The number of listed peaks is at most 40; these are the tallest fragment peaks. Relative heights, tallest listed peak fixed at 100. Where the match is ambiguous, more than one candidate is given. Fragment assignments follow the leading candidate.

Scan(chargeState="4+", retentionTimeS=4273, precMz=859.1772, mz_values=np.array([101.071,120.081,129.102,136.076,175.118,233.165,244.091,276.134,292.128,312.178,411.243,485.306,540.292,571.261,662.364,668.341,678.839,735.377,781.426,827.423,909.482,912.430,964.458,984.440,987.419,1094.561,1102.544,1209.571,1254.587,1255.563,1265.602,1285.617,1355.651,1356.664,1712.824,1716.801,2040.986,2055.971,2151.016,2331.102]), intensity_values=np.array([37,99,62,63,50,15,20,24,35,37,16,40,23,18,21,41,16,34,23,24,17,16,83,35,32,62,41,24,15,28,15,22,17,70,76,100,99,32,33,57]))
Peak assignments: y17 = 2040.986, F immonium = 120.081, y16++ = 964.458, y14 = 1712.824, y11 = 1356.664, Y immonium = 136.076, y9 = 1094.561, y1 = 175.118, b9 = 1102.544, y5 = 668.341, y2 = 312.178, Q immonium = 101.071, internal QY = 292.128, y12++ = 735.377, y18-H2O = 2151.016, internal FQ = 276.134, b7 = 827.423, y10 = 1209.571, y4 = 540.292, y6 = 781.426, internal NE = 244.091, y7 = 909.482, y11++ = 678.839, y3 = 411.243, y15-NH3++ = 912.430, b10 = 1265.602, b21-NH3++ = 1254.587
Proposed sequence: LKQQAEEFQYQLSQNEIFDGQQLQEVHR
P(correct): 0.98
Chemical formula: C150H229N43O50; Calculated mass: 3432.6698 Da; Mass error: +2.9 ppm; Explained intensity: 70%; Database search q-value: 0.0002; Measured neutral mass: 3432.680 Da; Residues whose order the peaks leave open: L1-E7, F8-Q9, S13-Q14, N15-E16, G20-Q21

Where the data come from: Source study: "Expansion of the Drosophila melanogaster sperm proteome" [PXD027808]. Taxon: Drosophila melanogaster. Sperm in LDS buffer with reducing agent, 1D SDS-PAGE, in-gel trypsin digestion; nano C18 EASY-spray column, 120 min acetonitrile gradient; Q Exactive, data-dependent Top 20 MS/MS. Recorded for this sample: strain: w1118; material: sperm from seminal vesicles; time: 7 days old; medium: cornmeal medium. Protease used: trypsin. Note that the instrument was Q Exactive.